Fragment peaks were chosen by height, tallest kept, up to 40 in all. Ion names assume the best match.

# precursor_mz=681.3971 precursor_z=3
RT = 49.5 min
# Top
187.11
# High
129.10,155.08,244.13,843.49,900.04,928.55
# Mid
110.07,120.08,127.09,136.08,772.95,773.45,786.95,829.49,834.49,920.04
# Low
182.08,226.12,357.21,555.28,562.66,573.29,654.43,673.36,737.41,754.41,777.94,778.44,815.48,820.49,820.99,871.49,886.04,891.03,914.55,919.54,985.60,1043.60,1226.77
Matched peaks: 187.11 is y2 | 244.13 is y3 | 843.49 is b15²⁺ | 928.55 is b17²⁺ | 900.04 is b16²⁺ | 155.08 is internal GP | 120.08 is imm(F) | 786.95 is b14²⁺ | 127.09 is internal GP-CO | 834.49 is b15-H2O²⁺ | 920.04 is b17-NH3²⁺ | 891.03 is b16-H2O²⁺ | 919.54 is b17-H2O²⁺ | 573.29 is b5 | 226.12 is y3-H2O | 778.44 is b14-H2O²⁺+i | 555.28 is b5-H2O | 777.94 is b14-H2O²⁺ | 357.21 is y4 | 871.49 is b8 | 1043.60 is y10 | 754.41 is b7-H2O | 737.41 is b13²⁺
Shortlist:
- ESDKLKAVKGFRNVIIGPA (confidence 0.90)
Chemical formula: C92H156N26O26
Calculated monoisotopic mass: 2041.1684 Da
Error: +0.5 ppm
Share of listed intensity explained: 75%
Bonds covered: 8 of 18
Protein: Protein-glutamine gamma-glutamyltransferase 2 (TGM2, P21980)
Residues: 669-687
Observed mass: 2041.169 Da
Order taken from the database: E1-L5, K6-V8, G10-N13, P18-A19

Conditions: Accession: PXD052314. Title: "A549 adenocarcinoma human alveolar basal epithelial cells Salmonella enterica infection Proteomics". Organisms in this study: Escherichia coli and Homo sapiens. The sample: strain: A549; material: cells. Peptides analyzed as is, no protease digest. Fragmentation by HCD; spectra measured on Orbitrap Exploris 480.